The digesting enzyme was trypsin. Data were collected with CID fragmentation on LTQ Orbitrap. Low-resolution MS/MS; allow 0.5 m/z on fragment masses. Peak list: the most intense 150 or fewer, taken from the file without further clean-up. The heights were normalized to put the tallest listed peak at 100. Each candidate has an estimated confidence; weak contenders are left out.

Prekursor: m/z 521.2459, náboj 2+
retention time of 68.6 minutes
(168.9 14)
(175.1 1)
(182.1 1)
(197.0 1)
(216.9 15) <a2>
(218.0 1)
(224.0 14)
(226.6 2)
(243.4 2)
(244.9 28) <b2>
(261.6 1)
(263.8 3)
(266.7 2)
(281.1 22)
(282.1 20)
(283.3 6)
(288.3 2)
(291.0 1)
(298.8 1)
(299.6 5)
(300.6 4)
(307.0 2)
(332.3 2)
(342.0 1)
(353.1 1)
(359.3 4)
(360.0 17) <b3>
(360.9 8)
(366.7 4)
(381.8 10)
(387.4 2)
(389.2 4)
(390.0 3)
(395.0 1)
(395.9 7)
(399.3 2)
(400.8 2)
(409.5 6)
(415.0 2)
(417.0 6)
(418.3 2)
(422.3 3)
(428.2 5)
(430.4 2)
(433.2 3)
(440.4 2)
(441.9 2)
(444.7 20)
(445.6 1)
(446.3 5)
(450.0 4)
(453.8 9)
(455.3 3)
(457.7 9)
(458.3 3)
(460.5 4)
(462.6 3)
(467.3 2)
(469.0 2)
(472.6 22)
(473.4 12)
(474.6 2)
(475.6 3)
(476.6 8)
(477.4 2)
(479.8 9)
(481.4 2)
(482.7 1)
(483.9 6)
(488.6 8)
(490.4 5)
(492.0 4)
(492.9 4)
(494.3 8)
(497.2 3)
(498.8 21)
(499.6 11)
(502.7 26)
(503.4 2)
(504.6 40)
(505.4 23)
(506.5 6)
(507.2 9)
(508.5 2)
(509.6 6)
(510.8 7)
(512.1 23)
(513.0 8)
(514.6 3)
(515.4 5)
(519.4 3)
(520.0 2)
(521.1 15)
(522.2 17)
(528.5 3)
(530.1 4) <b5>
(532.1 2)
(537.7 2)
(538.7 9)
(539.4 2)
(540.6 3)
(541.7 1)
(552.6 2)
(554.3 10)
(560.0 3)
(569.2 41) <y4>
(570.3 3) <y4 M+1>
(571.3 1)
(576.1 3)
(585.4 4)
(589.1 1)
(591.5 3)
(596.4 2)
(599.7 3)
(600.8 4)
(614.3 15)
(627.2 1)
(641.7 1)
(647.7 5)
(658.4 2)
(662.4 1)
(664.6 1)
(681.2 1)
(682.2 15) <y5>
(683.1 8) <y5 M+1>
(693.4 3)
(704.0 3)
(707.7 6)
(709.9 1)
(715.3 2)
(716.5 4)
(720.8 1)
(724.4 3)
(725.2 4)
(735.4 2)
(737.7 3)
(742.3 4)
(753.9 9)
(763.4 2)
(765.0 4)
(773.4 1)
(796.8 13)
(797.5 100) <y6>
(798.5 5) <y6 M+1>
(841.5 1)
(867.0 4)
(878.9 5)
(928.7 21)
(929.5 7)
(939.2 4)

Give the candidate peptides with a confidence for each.
LMDIGC(pam)YR, probability 99%